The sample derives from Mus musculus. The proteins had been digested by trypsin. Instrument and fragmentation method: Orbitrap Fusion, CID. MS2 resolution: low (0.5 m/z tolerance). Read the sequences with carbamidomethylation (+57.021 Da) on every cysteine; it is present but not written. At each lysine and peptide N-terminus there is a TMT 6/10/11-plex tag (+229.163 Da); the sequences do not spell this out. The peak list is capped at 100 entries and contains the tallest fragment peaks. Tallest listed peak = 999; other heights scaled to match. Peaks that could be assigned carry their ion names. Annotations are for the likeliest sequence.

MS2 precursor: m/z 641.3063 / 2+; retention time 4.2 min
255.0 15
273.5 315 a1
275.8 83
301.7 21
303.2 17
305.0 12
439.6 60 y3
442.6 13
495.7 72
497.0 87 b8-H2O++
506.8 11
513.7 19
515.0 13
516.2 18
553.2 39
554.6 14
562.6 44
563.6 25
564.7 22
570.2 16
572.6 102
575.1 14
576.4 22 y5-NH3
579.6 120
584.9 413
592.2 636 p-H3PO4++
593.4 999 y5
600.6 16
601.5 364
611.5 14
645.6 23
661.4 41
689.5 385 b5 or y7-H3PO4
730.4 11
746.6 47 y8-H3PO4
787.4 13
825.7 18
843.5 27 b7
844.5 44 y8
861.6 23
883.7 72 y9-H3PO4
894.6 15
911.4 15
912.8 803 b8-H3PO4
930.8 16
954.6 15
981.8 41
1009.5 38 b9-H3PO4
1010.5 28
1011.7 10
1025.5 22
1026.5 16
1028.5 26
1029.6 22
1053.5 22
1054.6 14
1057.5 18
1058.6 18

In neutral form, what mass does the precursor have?
1280.598 Da. Working: subtract the proton mass 1.00728 from the m/z, then multiply by 2.

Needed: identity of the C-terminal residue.
Arginine (R)

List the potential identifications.
* AHGGHPGS(+79.97)PR (0.99)

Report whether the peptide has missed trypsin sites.
None present.